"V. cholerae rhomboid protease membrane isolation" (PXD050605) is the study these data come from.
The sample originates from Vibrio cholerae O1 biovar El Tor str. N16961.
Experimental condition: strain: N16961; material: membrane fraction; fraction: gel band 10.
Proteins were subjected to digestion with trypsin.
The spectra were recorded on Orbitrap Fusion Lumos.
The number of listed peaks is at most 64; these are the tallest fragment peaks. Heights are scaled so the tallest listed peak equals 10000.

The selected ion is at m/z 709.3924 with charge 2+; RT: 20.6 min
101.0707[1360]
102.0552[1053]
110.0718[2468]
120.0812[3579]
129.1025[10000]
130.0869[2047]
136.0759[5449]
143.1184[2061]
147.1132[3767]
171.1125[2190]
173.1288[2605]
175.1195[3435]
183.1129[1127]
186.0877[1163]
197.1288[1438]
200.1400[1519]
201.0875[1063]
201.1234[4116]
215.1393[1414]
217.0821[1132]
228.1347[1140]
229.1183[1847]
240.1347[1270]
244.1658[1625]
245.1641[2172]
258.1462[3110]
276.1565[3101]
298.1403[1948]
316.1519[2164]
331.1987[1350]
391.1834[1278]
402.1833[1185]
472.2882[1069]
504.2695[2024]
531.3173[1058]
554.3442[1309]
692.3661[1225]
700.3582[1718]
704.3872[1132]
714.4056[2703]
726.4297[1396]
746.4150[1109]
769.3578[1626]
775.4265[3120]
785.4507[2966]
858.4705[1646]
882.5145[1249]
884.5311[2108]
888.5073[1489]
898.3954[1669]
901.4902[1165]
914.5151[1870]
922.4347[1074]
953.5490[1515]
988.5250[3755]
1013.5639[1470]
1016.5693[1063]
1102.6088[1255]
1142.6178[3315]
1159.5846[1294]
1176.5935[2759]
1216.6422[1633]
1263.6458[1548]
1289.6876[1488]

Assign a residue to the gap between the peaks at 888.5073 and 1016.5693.
Delta = 128.0620; match: glutamine (Q) (residue mass 128.0586).

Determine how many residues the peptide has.
It has 12 residues.

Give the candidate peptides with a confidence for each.
KLC[Carbamidomethyl]QLATVLDEK [very strong]

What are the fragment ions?
129.1025	y1-H2O
147.1132	y1
1142.6178	b10
775.4265	y7
258.1462	y2-H2O
276.1565	y2
1176.5935	y10
714.4056	b6
130.0869	y1-NH3
504.2695	y4
914.5151	b8
888.5073	y8
1289.6876	y11
101.0707	Q immonium
1159.5846	y10-NH3
391.1834	y3
402.1833	LC[Carbamidomethyl]Q internal
704.3872	y6
1016.5693	y9
102.0552	E immonium
Probable second peptide in the scan: VTDISEQLSLSPK/2 at m/z 708.88, with b2 201.1234, y2 244.1658, b3 316.1519, y3 331.1987, y5 531.3173, y11 1216.6422